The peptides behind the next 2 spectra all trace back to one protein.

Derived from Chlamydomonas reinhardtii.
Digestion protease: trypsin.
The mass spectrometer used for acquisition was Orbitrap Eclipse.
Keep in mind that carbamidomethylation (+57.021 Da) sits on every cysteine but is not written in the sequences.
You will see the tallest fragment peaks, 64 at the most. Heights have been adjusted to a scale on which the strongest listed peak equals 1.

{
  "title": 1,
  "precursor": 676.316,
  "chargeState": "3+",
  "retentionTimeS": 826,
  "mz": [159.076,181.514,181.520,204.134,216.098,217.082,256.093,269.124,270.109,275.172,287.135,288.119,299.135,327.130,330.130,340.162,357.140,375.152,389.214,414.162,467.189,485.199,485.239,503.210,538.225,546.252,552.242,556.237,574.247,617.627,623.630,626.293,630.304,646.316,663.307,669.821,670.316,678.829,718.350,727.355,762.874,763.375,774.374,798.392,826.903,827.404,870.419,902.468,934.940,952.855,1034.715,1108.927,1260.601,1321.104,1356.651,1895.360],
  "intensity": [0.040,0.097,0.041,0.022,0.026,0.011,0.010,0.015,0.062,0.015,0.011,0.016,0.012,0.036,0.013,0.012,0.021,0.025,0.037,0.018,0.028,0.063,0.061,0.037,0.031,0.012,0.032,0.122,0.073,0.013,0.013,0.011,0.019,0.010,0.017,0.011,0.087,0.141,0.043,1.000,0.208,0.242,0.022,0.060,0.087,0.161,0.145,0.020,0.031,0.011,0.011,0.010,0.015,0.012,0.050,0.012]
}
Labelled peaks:
  204.134 y2 +GK
  275.172 y3 +A
  389.214 y5 +GG
  646.316 y8 +GAE
  774.374 y10 +AG
  902.468 y11 +K
  630.304 y16²⁺
  1356.651 y17 +P
  678.829 y17²⁺
  727.355 y18²⁺ +P
  762.874 y19²⁺ +A
  798.392 y20²⁺ +A
  826.903 y21²⁺ +G
  870.419 y22²⁺ +S
  934.940 y23²⁺ +E
  623.630 y23³⁺
  159.076 b2 +GT
  288.119 b3 +E
  375.152 b4 +S
  503.210 b6 +GA
  574.247 b7 +A
  669.821 y17-H2O²⁺
  718.350 y18-H2O²⁺
  270.109 b3-H2O
  357.140 b4-H2O
  414.162 b5-H2O
  485.199 b6-H2O
  556.237 b7-H2O
  546.252 a7
  670.316 precursor-H2O³⁺
  216.098 int(SGA)
  217.082 int(ES)
  269.124 int(PGGG)
  287.135 int(SGAA)
  340.162 int(PGGGA)
  763.375 y19²⁺+i
  827.404 y21²⁺+i
Leading candidate: GTESGAAPPGGGADKAGGAEGGAGK
Match confidence: high, 90%

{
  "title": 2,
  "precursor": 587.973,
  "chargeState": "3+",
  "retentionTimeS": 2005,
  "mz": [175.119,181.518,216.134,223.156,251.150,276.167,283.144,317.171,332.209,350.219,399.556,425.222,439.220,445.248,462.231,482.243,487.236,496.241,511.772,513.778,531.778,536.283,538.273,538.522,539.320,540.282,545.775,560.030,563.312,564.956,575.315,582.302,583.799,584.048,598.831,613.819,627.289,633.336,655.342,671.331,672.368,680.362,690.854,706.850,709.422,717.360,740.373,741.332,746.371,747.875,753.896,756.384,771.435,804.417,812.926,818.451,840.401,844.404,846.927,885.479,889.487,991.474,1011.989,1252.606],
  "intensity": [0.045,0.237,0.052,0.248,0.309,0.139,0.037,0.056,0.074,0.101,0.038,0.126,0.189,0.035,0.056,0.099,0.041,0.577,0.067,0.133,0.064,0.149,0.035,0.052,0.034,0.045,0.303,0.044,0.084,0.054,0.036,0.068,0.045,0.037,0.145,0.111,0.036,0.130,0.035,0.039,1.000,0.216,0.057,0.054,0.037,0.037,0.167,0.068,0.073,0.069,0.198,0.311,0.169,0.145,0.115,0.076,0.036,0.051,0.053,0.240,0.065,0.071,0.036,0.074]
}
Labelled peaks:
  175.119 y1 +R
  276.167 y2 +T
  462.231 y4 +GE
  575.315 y5 +L
  672.368 y6 +P
  771.435 y7 +V
  885.479 y8 +N
  511.772 y9²⁺ +H
  540.282 y10²⁺ +G
  613.819 y11²⁺ +F
  671.331 y12²⁺ +D
  706.850 y13²⁺ +A
  756.384 y14²⁺ +V
  812.926 y15²⁺ +L
  251.150 b2 +HL
  350.219 b3 +V
  536.283 b5 +AD
  740.373 b7 +FG
  439.220 b8²⁺ +H
  991.474 b9 +N
  496.241 b9²⁺
  545.775 b10²⁺ +V
  655.342 y6-NH3
  747.875 y14-NH3²⁺
  804.417 y15-NH3²⁺
  332.209 b3-H2O
  487.236 b9-H2O²⁺
  223.156 a2
  582.302 precursor-NH3³⁺
Leading candidate: HLVADFGHNVPLGETR
Match confidence: very high, 99%

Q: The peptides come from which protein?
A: Deleted in lung and esophageal cancer protein 1 Ig-like domain-containing protein (CHLRE_06g296850v5, A0A2K3DQM4).